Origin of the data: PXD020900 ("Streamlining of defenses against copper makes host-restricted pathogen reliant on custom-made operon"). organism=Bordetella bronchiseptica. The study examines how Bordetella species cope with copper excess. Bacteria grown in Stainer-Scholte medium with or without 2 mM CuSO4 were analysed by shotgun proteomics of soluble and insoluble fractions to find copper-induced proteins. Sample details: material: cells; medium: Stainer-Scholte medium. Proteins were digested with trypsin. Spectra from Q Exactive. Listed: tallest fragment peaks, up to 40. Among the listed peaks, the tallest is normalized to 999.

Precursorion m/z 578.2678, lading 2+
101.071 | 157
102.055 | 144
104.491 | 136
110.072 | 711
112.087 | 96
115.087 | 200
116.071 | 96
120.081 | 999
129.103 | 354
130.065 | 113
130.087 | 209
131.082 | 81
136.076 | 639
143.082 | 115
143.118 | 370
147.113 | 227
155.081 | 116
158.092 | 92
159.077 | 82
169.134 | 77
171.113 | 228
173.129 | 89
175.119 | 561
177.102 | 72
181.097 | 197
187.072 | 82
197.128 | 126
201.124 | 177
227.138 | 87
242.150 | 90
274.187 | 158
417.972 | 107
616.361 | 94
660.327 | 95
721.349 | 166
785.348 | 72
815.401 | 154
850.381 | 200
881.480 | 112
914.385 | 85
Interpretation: AAVEGM[+15.9949]QFMR
Confidence in the match: 80%
Lower-ranked matches: AAVEGMQFM[+15.9949]R (15%)
The site of the modification is ambiguous.
Protein: Carbamoyl phosphate synthase large chain (carB, A0ABR4R870)
Residues: 1051-1060
Observed mass: 1154.521 Da
Peak annotations under the best match:
101.071 | 157 [immonium Q]
102.055 | 144 [immonium E]
104.491 | 136 [n/a]
110.072 | 711 [n/a]
112.087 | 96 [immonium R-17]
115.087 | 200 [a_2]
116.071 | 96 [n/a]
120.081 | 999 [immonium F]
129.103 | 354 [n/a]
130.065 | 113 [n/a]
130.087 | 209 [n/a]
131.082 | 81 [n/a]
136.076 | 639 [n/a]
143.082 | 115 [b_2]
143.118 | 370 [n/a]
147.113 | 227 [n/a]
155.081 | 116 [n/a]
158.092 | 92 [y_1-17]
159.077 | 82 [n/a]
169.134 | 77 [n/a]
171.113 | 228 [n/a]
173.129 | 89 [n/a]
175.119 | 561 [y_1]
177.102 | 72 [n/a]
181.097 | 197 [n/a]
187.072 | 82 [n/a]
197.128 | 126 [n/a]
201.124 | 177 [n/a]
227.138 | 87 [n/a]
242.150 | 90 [b_3]
274.187 | 158 [n/a]
417.972 | 107 [n/a]
616.361 | 94 [n/a]
660.327 | 95 [n/a]
721.349 | 166 [y_6-64]
785.348 | 72 [y_6]
815.401 | 154 [n/a]
850.381 | 200 [b_8]
881.480 | 112 [n/a]
914.385 | 85 [y_7]